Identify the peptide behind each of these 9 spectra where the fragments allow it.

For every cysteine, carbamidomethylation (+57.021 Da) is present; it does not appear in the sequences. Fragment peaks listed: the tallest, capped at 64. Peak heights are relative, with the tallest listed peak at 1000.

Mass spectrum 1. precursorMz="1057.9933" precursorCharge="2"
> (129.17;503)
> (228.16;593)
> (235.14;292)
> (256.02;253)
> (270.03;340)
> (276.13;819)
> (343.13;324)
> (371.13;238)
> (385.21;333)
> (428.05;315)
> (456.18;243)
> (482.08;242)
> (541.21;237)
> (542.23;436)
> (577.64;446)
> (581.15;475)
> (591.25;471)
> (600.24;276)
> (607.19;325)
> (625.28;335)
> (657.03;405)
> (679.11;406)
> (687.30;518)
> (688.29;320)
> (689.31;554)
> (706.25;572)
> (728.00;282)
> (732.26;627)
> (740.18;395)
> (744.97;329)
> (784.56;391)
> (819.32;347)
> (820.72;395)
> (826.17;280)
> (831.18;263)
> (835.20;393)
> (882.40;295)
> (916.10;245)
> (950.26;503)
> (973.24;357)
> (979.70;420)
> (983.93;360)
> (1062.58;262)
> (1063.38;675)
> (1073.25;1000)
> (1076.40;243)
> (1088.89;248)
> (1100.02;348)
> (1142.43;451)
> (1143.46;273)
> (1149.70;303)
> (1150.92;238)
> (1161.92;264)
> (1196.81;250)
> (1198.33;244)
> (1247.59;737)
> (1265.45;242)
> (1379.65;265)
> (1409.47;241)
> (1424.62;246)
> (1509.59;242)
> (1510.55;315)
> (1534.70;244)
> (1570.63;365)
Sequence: KVGENFCISNNM(ox)RCLEK
ID confidence: likely
Fragment assignments:
y(1)-H2O: 129.17
b(2): 228.16
y(2): 276.13
y(3)-H2O: 371.13
y(8)²⁺: 541.21
b(7): 835.20
y(14)²⁺: 916.10
y(8)-H2O: 1062.58
b(10): 1149.70

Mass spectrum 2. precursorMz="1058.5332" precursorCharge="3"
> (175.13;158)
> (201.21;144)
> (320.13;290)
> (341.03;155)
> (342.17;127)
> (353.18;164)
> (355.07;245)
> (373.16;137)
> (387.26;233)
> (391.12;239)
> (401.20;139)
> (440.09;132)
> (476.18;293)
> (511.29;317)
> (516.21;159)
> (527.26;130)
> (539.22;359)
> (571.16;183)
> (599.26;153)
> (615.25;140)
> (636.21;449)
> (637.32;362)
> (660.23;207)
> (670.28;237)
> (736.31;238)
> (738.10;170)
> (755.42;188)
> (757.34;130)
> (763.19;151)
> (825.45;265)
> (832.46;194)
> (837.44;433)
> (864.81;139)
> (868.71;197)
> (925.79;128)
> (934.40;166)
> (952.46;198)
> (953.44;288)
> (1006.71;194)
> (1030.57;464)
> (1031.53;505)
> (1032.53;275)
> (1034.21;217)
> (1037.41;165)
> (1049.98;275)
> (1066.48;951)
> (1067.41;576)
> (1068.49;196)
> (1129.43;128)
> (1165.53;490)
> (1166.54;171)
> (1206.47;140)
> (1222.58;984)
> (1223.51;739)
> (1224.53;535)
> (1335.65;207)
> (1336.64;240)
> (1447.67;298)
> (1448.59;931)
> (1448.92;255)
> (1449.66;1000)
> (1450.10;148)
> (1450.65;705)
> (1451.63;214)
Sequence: not identified

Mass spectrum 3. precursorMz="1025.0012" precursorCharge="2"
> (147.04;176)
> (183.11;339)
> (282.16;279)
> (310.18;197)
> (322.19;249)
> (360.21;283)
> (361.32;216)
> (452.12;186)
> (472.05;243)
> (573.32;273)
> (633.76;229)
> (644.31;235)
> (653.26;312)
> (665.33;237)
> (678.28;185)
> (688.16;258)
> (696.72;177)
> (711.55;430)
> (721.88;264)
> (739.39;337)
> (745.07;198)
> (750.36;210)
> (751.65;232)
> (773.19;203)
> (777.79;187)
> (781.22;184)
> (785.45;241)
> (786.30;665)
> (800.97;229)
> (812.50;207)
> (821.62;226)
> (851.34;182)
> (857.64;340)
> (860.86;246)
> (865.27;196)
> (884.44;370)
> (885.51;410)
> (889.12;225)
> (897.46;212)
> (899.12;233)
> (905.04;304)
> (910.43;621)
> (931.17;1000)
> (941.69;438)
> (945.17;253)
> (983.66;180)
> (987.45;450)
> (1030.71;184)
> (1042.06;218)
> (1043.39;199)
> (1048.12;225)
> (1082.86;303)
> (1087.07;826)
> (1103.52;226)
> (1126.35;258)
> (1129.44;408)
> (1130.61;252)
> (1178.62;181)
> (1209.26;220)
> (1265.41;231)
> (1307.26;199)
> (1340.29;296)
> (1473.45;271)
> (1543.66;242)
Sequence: no peptide assigned

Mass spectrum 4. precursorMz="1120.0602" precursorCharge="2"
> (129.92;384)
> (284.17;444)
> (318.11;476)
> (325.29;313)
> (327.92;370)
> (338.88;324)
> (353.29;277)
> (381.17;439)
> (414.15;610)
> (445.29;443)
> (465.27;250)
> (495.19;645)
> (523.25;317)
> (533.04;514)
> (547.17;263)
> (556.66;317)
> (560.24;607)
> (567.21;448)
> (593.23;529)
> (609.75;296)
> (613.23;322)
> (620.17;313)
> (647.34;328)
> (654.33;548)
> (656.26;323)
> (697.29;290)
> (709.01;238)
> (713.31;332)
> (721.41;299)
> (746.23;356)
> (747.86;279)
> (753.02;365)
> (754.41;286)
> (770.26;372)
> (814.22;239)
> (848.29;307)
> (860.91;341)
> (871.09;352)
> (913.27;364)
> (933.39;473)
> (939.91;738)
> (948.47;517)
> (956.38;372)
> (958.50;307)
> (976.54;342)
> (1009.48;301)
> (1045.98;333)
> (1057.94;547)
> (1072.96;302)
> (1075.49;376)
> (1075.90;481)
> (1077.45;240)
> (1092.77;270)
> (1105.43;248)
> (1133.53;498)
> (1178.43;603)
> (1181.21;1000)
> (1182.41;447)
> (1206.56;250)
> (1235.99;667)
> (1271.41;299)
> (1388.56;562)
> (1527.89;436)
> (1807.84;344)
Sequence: unidentified

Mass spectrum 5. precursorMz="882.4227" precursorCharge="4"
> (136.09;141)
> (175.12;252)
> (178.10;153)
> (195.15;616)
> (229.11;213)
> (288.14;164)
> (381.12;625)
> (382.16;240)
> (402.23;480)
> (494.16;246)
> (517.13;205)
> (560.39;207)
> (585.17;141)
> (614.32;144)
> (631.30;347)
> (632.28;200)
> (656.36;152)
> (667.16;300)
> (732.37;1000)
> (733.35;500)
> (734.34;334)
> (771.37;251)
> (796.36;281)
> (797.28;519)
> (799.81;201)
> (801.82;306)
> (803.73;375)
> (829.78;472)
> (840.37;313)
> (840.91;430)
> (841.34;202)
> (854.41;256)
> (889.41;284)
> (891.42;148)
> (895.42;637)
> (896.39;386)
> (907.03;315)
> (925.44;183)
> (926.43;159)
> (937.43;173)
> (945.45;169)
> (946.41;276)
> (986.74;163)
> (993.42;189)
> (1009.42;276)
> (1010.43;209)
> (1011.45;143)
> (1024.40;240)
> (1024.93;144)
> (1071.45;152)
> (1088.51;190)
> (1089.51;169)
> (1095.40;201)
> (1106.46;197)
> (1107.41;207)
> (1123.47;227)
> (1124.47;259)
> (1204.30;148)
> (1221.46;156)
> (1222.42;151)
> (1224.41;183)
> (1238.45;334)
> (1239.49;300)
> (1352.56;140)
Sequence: MPNNLVQNGFYMAVGNLGSQSQVESESQSGVVR
ID confidence: toss-up
Fragment assignments:
immonium Y: 136.09
y(1): 175.12
b(2): 229.11
y(5): 517.13
y(7): 732.37
y(7) 13C: 733.35
b(7): 797.28
y(17)²⁺: 889.41
y(18)²⁺: 946.41
y(20)²⁺: 1024.40

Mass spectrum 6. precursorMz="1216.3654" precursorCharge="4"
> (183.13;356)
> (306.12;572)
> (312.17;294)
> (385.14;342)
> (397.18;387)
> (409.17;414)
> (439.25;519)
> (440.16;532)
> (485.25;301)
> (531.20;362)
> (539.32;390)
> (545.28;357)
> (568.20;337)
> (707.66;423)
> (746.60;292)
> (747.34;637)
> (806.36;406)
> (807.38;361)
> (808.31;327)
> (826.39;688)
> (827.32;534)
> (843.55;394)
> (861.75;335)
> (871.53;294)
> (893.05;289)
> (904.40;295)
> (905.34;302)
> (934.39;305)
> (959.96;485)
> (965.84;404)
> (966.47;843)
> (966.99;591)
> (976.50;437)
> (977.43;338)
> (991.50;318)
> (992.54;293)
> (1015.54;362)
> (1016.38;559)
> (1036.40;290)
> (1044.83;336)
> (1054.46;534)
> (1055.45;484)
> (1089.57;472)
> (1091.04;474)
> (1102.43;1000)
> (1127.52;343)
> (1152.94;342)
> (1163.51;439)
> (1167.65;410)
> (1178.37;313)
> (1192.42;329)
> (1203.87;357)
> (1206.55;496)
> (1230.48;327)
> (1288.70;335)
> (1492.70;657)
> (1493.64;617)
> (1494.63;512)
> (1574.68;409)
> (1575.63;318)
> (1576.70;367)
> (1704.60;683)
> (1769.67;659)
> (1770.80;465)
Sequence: no reliable match

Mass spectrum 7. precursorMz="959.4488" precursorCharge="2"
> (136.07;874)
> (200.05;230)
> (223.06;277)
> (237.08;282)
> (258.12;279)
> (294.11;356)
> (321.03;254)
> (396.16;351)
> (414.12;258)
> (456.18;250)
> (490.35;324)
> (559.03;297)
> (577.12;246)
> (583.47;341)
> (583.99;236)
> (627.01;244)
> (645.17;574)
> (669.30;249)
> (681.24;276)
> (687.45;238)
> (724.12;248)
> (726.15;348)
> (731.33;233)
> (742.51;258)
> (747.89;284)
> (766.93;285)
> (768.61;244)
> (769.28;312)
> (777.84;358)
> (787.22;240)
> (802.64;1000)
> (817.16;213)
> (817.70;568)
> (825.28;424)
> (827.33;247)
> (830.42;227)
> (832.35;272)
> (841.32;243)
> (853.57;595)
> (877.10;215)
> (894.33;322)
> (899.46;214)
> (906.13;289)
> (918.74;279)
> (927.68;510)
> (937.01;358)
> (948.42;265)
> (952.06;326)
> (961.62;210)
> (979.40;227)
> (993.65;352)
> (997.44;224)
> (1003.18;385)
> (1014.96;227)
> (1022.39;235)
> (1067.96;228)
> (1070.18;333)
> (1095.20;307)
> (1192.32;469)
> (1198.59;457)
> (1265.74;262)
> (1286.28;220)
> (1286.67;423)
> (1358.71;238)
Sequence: unidentified

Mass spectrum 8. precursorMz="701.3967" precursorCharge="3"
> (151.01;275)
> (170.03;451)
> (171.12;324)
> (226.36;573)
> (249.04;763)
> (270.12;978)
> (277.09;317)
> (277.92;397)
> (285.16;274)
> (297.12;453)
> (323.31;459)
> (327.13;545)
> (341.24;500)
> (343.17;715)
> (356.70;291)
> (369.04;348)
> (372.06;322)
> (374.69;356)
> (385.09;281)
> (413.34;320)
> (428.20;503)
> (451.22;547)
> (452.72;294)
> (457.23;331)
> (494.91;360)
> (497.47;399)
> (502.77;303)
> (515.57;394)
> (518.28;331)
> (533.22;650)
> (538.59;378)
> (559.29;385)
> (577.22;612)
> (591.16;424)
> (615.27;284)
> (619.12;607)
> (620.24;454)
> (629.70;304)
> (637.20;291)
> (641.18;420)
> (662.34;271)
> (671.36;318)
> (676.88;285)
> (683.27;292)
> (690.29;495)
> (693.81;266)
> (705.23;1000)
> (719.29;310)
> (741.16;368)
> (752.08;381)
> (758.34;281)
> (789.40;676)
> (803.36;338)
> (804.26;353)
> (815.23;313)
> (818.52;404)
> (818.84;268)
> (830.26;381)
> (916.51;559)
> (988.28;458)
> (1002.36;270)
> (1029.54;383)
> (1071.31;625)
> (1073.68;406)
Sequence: LYGADAVLLIAAILSDQDLK
ID confidence: very likely
Modifications: none | Calculated mass: 2101.1671 Da
Fragment assignments:
a(2): 249.04
b(2): 277.09
b(10)²⁺: 515.57
b(6): 591.16
a(7): 662.34
b(7): 690.29
y(6): 705.23
b(8): 803.36
y(7): 818.52
b(9): 916.51
y(9): 1002.36
b(10): 1029.54
y(10): 1073.68

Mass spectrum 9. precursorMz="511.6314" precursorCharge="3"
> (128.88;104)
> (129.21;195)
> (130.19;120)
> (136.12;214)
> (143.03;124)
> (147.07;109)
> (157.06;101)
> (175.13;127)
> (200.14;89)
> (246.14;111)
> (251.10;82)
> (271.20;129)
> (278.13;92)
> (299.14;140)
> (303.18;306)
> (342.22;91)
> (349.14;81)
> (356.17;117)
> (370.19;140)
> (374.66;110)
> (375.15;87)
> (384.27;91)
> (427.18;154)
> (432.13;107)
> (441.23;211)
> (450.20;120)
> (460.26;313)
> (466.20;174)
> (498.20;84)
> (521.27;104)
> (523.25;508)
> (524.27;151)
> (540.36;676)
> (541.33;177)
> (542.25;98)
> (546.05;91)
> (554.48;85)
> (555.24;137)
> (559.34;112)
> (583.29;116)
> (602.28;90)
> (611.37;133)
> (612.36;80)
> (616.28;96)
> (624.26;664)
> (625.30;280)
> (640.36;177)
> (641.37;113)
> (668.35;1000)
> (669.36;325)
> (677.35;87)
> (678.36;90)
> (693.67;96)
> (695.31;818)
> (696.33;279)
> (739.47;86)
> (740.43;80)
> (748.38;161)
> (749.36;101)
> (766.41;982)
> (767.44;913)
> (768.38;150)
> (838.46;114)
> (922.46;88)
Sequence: no peptide assigned

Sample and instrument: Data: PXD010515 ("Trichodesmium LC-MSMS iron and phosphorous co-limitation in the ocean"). The material is from Trichodesmium erythraeum IMS101. Sample conditions: strain: IMS101. Digestion: trypsin. Data acquired on Orbitrap Fusion. Fragment m/z values are accurate only to about 0.5.